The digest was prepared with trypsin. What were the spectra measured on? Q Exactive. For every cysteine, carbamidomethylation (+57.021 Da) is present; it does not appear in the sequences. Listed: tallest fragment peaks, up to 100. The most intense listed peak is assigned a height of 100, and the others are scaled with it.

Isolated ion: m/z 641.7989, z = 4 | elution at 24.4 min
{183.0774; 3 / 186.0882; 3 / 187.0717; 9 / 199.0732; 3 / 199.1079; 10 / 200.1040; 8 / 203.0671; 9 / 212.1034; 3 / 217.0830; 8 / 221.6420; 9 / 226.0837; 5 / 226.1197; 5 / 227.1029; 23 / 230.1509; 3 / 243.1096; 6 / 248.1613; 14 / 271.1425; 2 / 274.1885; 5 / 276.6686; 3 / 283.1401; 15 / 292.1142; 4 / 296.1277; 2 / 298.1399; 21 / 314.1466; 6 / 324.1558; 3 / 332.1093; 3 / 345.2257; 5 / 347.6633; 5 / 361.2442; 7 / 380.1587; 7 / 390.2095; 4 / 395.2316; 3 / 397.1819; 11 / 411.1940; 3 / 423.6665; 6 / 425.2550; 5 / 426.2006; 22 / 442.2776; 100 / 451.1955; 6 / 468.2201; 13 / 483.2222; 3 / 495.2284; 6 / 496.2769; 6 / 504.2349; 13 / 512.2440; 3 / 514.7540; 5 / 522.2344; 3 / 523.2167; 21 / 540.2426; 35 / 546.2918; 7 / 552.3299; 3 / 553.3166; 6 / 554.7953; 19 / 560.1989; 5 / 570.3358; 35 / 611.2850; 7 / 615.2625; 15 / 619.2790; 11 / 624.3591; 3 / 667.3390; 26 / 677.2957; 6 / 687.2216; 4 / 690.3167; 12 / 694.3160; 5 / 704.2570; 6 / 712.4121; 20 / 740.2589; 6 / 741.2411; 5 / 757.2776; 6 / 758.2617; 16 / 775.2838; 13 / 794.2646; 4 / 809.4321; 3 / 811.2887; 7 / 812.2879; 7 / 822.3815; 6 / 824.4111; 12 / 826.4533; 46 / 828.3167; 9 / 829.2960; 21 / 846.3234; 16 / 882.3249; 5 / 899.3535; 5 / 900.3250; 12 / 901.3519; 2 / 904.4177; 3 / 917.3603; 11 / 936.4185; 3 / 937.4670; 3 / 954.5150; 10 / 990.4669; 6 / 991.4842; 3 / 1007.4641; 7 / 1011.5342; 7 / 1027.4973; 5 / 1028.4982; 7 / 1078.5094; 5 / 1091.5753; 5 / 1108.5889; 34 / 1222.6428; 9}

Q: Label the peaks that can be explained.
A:
y2	274.1885
y3	345.2257
y4	442.2776
y4 2+	221.6420
y5	570.3358
y7	712.4121
y8	826.4533
y9	954.5150
y10	1011.5342
y11	1108.5889
y11 2+	554.7953
y12	1222.6428
y16 2+	824.4111
b2	203.0671
b3	332.1093
b5	560.1989
b7	704.2570
b8	775.2838
b9	846.3234
b10	917.3603
y4-NH3	425.2550
y5-NH3	553.3166
y8-NH3	809.4321
y11-NH3	1091.5753
y11-NH3 2+	546.2918
y13-NH3 2+	667.3390
b7-NH3	687.2216
b8-H2O	757.2776
b8-NH3	758.2617
b9-H2O	828.3167
b9-NH3	829.2960
b10-H2O	899.3535
b10-NH3	900.3250
internal GQ	186.0882
internal PE-CO	199.1079
internal AQ	200.1040
internal NP	212.1034
internal QP	226.1197
internal PE	227.1029
internal QN	243.1096
internal AAQ	271.1425
internal PGQ	283.1401
internal APE	298.1399
internal AQN	314.1466
internal QNPG	397.1819
internal PEAQ	426.2006
internal PGQNA	468.2201
internal PEAQN	540.2426

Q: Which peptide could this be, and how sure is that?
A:
1) SDENNSGAAAPEAQNPGQNAAQPAVR	confident

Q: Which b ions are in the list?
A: b2, b3, b5, b7, b8, b9 and b10.

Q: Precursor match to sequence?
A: Theoretical m/z = 641.7985, thus error = +0.7 ppm.

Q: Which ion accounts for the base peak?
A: m/z 442.2776 represents y4, namely the last 4 residues (PAVR), charge 1+.

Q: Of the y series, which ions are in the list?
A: y2, y3, y4, y5, y7, y8, y9, y10, y11, y12 and y16.